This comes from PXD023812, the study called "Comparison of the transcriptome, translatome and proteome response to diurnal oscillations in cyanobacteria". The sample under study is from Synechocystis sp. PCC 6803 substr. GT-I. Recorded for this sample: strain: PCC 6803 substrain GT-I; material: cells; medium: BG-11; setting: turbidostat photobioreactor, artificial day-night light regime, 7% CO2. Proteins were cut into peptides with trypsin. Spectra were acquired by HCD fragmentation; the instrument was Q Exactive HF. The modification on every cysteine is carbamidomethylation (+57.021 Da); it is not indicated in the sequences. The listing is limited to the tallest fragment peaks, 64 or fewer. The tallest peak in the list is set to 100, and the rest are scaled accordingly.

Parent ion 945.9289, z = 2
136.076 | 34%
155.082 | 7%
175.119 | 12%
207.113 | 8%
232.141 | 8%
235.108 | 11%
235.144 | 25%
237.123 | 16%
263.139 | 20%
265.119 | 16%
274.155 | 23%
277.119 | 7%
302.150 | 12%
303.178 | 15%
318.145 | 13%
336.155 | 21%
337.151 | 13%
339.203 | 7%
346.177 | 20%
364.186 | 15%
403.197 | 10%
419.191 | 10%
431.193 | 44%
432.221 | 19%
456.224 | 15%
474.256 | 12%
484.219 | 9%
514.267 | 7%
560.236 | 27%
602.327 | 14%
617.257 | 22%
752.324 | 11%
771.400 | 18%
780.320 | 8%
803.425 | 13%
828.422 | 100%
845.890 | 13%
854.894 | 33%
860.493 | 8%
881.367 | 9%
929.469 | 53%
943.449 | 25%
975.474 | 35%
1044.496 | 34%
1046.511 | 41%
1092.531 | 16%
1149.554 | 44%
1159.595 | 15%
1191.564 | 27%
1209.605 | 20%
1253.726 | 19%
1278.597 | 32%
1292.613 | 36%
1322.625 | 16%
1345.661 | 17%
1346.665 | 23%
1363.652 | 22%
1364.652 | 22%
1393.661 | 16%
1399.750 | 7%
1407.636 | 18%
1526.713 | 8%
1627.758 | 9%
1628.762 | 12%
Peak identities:
136.076  Y immonium
155.082  a_2
175.119  y_1
232.141  y_2
302.150  internal PGF
303.178  y_3
337.151  b_4
419.191  internal GYTP
431.193  internal PGFE
432.221  y_4
456.224  a_5
484.219  b_5
560.236  internal PGFEE
602.327  y_6
617.257  internal PGFEEG
828.422  y_8
845.890  y_16-H2O(2+)
854.894  y_16(2+)
929.469  y_9
1092.531  y_10
1149.554  y_11
1278.597  y_12
1407.636  y_13
Peptide call: [Gln->pyro-Glu]-QAPGFEEGYTPEGIEAGR
Assignment confidence: confident, 99%
Other possibilities: n/a
Mods: cyclisation to pyroglutamate on the N-terminus
Chemical formula: C83H119N21O30
Calculated mass: 1889.8432 Da
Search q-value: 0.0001
Protein match: Putative carboxymethylenebutenolidase (sll1298, P73163)
Location: 71-88
Organism: Synechocystis sp.
Residues whose order the peaks leave open: Q1-A2, P3-G4, P11-E12, G13-I14